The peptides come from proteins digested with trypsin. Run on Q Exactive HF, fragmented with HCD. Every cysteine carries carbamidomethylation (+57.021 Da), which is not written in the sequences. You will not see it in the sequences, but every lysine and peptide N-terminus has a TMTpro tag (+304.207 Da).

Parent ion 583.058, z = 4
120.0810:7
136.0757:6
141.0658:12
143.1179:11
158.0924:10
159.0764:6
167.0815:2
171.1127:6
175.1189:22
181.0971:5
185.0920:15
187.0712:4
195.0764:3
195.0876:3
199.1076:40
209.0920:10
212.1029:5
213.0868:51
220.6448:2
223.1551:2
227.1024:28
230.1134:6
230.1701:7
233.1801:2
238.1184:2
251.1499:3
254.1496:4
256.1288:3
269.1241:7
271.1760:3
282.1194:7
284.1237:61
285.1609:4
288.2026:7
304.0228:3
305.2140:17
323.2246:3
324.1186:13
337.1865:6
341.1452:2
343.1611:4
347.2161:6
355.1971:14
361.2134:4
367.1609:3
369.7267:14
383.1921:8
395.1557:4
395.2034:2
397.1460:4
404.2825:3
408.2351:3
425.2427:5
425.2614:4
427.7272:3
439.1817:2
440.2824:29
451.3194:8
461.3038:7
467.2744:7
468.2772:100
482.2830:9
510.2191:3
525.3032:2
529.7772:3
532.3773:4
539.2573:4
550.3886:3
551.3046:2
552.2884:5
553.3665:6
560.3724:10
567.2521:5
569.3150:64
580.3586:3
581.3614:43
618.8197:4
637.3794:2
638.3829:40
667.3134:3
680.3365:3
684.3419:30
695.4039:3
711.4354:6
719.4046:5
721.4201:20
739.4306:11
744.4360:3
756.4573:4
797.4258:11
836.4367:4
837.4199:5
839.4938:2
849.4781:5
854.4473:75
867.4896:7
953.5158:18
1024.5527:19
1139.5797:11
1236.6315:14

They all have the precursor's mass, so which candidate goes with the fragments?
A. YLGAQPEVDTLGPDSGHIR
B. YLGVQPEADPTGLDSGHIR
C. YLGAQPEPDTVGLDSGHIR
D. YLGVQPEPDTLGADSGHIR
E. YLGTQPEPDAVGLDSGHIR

E (YLGTQPEPDAVGLDSGHIR). How many b and y ions does each candidate match? 10 for A, 13 for B, 14 for C, 10 for D and 20 for E.

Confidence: 0.99
Identified fragments: 175.1189 -> y1+ +R | 288.2026 -> y2+ +I | 425.2614 -> y3+ +H | 482.2830 -> y4+ +G | 569.3150 -> y5+ +S | 285.1609 -> y5++ | 684.3419 -> y6+ +D | 797.4258 -> y7+ +L | 854.4473 -> y8+ +G | 427.7272 -> y8++ | 953.5158 -> y9+ +V | 1024.5527 -> y10+ +A | 1139.5797 -> y11+ +D | 1236.6315 -> y12+ +P | 618.8197 -> y12++ | 468.2772 -> b1+ +Y | 581.3614 -> b2+ +L | 638.3829 -> b3+ +G | 739.4306 -> b4+ +T | 867.4896 -> b5+ +Q | 158.0924 -> y1-NH3+ | 271.1760 -> y2-NH3+ | 408.2351 -> y3-NH3+ | 551.3046 -> y5-H2O+ | 552.2884 -> y5-NH3+ | 667.3134 -> y6-NH3+ | 836.4367 -> y8-H2O+ | 837.4199 -> y8-NH3+ | 721.4201 -> b4-H2O+ | 849.4781 -> b5-H2O+ | 440.2824 -> a1+ | 553.3665 -> a2+ | 711.4354 -> a4+ | 839.4938 -> a5+ | 141.0658 -> internal-GT-H2O | 143.1179 -> internal-LG-CO | 159.0764 -> internal-GT | 171.1127 -> internal-LG | 185.0920 -> internal-PD-CO | 187.0712 -> internal-DA | 195.0876 -> internal-GH | 199.1076 -> internal-PE-CO | 209.0920 -> internal-PE-H2O | 212.1029 -> internal-TQ-H2O | 213.0868 -> internal-PD | 223.1551 -> internal-HI-CO | 227.1024 -> internal-PE | 230.1134 -> internal-TQ | 251.1499 -> internal-HI | 282.1194 -> internal-SGH | 284.1237 -> internal-PDA | 343.1611 -> internal-DAVG | 383.1921 -> internal-PDAV | 395.2034 -> internal-SGHI | 397.1460 -> internal-DSGH | 439.1817 -> internal-PEPD | 510.2191 -> internal-PEPDA | 136.0757 -> imm(Y) | 305.2140 -> tag ion